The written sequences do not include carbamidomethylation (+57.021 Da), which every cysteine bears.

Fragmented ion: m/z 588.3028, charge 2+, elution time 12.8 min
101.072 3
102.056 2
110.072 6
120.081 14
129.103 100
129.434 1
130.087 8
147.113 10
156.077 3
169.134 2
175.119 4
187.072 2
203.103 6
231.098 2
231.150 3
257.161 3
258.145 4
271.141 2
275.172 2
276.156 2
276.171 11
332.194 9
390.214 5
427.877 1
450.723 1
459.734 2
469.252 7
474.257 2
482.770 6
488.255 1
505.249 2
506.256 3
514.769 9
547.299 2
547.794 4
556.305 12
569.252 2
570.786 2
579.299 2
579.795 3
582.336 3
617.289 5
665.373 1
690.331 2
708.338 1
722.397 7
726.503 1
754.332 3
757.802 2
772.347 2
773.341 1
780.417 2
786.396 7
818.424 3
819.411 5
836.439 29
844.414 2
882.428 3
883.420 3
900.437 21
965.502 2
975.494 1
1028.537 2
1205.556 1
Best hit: FKNGM[Oxidation]LHGQK
Conf.: 0.99
Competing matches: none found
Error: -0.6 ppm; Cleavages seen: 8 of 9; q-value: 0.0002; Measured neutral mass: 1174.591 Da; Residues whose order the peaks leave open: G4-M5
Labelled peaks: y(1)-H2O = 129.103 | y(8)-CH4SO = 836.439 | y(8) = 900.437 | imm F = 120.081 | prec-CH4SO++ = 556.305 | b(2) = 276.171 | y(1) = 147.113 | y(9)++ = 514.769 | y(3) = 332.194 | y(1)-NH3 = 130.087 | y(7)-CH4SO = 722.397 | y(4) = 469.252 | y(7) = 786.396 | imm H = 110.072 | y(9)-CH4SO++ = 482.770 | b(3) = 390.214 | y(2)-NH3 = 258.145 | y(9)-NH3++ = 506.256 | y(5) = 582.336 | imm Q = 101.072 | prec-NH3++ = 579.795 | b(8)-H2O = 883.420 | y(2)-H2O = 257.161 | b(7) = 844.414 | prec-H2O++ = 579.299 | b(6)-NH3 = 690.331 | b(7)-CH4SO = 780.417 | y(2) = 275.172 | b(9)-CH4SO = 965.502 | y(9) = 1028.537 | y(6)-CH4SO = 665.373 | y(8)++ = 450.723

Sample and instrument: Digestion: trypsin. Acquisition instrument: Q Exactive HF-X.